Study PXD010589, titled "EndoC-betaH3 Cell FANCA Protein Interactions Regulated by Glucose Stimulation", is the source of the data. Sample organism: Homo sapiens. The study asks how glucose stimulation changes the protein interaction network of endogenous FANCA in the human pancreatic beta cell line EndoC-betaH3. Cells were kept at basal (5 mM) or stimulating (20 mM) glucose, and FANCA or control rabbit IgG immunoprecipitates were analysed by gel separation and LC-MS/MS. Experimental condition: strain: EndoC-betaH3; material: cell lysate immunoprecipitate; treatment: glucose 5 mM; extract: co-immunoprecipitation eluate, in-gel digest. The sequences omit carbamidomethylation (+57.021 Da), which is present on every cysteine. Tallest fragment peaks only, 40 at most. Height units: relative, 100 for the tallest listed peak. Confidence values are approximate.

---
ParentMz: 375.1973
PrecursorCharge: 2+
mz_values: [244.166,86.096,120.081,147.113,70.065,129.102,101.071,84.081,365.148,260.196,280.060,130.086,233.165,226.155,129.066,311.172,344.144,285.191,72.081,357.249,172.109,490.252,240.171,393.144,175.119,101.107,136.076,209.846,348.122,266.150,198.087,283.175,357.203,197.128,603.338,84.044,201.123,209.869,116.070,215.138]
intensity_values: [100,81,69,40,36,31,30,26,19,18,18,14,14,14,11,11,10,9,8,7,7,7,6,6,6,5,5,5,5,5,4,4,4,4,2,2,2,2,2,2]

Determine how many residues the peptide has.
7 residues long.

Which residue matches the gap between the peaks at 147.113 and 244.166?
Measured gap 97.053 versus residue mass 97.053: a match to proline (P).

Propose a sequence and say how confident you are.
STAVM(+15.99)PK
How sure: 0.99

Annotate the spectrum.
70.065: Imm-P, 72.081: Imm-V, 84.081: Imm-K-NH3, 101.107: Imm-K, 129.102: y(1)-H2O, 130.086: y(1)-NH3, 147.113: y(1), 226.155: y(2)-H2O, 244.166: y(2), 490.252: y(4)

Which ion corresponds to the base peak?
The signal at m/z 244.166 is annotated y(2): the last 2 residues (PK), charge 1+.

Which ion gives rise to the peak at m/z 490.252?
The annotation at m/z 490.252 is y(4), which stands for the last 4 residues (VMPK), charge 1+.

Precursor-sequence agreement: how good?
The error is +1.5 ppm relative to the theoretical m/z of 375.1967.